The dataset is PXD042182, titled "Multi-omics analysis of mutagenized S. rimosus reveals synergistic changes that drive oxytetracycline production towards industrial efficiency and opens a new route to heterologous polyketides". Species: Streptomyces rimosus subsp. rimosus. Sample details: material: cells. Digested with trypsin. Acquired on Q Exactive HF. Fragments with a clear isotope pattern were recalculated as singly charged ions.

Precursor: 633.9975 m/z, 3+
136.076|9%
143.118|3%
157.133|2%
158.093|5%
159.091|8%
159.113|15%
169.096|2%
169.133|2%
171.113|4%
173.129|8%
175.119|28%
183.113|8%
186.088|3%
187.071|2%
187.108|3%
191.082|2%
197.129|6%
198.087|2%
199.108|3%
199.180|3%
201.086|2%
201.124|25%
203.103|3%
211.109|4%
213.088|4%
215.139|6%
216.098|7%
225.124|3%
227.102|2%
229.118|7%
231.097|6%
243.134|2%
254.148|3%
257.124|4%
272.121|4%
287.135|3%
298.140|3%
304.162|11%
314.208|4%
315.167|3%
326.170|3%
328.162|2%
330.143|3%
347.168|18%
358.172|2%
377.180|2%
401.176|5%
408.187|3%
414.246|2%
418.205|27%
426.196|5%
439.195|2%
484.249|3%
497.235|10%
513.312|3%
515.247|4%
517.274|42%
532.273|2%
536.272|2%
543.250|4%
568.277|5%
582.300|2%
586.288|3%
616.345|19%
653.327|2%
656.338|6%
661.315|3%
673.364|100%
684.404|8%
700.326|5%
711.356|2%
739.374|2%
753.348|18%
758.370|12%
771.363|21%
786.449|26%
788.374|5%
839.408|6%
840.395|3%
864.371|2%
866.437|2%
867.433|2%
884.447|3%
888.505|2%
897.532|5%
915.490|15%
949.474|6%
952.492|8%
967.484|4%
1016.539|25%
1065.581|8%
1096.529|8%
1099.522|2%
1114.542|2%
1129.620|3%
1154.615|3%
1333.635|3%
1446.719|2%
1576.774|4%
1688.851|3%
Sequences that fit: {"EVSQAANALTELGVVAGDR": 0.99}
Modified residues: none
Calculated monoisotopic mass: 1898.9698 Da
Bond coverage: 14 of 18
Source protein: Acetyl-coenzyme A synthetase (acsA2, A0ABY3Z215)
Residues: 134-152
Taxon: Streptomyces rimosus
Neutral mass: 1898.971 Da
Annotated peaks:
- y1, 175.119
- y3, 347.168
- y4, 418.205
- y5, 517.274
- y6, 616.345
- y7, 673.364
- y8, 786.449
- y9, 915.490
- y10, 1016.539
- y11, 1129.620
- b2, 229.118
- b5, 515.247
- b6, 586.288
- b7, 700.326
- b8, 771.363
- b9, 884.447
- b11, 1114.542
- y1-NH3, 158.093
- y3-NH3, 330.143
- y4-NH3, 401.176
- y7-NH3, 656.338
- b2-H2O, 211.109
- b3-H2O, 298.140
- b4-H2O, 426.196
- b5-H2O, 497.235
- b6-H2O, 568.277
- b8-H2O, 753.348
- b9-H2O, 866.437
- b10-H2O, 967.484
- b11-H2O, 1096.529
- a2, 201.124
- int. LG-CO, 143.118
- int. VS-CO, 159.113
- int. VS-H2O, 169.096
- int. LG, 171.113
- int. AN, 186.088
- int. VS, 187.108
- int. LT-H2O, 197.129
- int. SQ-H2O, 198.087
- int. TE-CO, 203.103
- int. TE-H2O, 213.088
- int. LT, 215.139
- int. SQ, 216.098
- int. EL-H2O, 225.124
- int. TE, 231.097
- int. EL, 243.134
- int. AAN, 257.124
- int. SQA, 287.135
- int. VSQ, 315.167
- int. AANA, 328.162
- int. SQAA, 358.172